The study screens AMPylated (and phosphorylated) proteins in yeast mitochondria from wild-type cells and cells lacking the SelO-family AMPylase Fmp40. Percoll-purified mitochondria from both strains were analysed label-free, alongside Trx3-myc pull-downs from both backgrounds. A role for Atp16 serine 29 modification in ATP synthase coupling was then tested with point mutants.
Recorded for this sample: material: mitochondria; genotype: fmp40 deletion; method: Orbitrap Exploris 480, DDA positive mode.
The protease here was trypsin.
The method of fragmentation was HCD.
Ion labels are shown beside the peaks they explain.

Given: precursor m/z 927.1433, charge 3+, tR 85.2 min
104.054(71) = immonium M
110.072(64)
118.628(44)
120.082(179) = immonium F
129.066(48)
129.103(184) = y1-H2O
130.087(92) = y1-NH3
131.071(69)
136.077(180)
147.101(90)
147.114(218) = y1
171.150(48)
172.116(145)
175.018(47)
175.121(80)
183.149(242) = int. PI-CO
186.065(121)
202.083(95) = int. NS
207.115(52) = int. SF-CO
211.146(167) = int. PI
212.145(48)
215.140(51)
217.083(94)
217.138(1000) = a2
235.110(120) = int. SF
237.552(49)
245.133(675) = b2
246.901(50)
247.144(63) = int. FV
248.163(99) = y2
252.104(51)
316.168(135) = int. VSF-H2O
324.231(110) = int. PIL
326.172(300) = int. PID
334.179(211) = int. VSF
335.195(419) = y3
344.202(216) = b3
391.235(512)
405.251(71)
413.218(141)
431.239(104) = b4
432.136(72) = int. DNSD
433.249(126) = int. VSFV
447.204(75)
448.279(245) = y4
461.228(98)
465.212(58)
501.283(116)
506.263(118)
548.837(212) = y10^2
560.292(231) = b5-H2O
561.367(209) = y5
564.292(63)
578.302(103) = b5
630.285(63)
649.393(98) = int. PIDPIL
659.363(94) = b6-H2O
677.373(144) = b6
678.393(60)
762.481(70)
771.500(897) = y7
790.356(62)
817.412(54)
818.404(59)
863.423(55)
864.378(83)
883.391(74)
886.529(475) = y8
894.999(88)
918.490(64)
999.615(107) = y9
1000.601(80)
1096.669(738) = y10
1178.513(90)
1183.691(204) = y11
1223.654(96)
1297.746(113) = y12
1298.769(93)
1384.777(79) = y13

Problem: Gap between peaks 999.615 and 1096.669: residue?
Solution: The separation is 97.054, consistent with proline (P) at residue mass 97.053.

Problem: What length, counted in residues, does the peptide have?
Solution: A total of 26 residues.

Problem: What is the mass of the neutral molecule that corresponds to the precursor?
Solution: Using (m/z − 1.00728) × 3, the mass is 2778.408 Da.

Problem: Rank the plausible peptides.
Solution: MIVSFVVDNSDSTSNSPIDPILLSTK
Match confidence: 99%
Other candidates: -